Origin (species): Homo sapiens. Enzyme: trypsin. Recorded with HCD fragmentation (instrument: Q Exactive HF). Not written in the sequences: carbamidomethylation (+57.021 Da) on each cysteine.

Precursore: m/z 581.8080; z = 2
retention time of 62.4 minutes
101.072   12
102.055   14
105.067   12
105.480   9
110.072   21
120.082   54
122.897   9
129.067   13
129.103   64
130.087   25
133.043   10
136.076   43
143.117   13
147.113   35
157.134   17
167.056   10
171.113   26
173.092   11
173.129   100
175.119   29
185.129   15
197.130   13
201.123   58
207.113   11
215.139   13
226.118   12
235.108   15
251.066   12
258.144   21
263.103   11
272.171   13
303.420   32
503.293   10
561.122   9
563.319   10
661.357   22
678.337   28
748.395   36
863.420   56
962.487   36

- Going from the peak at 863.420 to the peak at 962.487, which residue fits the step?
  The match is valine (V): gap 99.067, residue mass 99.068.

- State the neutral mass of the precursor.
  Using (m/z − 1.00728) × 2, the mass is 1161.601 Da.

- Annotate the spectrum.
  173.129 (a2), 175.119 (y1), 201.123 (b2), 503.293 (y4), 661.357 (y6), 748.395 (y7), 863.420 (y8), 962.487 (y9)

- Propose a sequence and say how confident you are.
  SIVDSGTTNLR 99%

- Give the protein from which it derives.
  Beta-secretase 1 (BACE1, P56817), residues 286 to 296.

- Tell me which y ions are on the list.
  y1, y4, y6, y7, y8 and y9.

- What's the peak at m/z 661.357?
  The peak at m/z 661.357 is assigned to y6, which represents the last 6 residues (GTTNLR), charge 1+.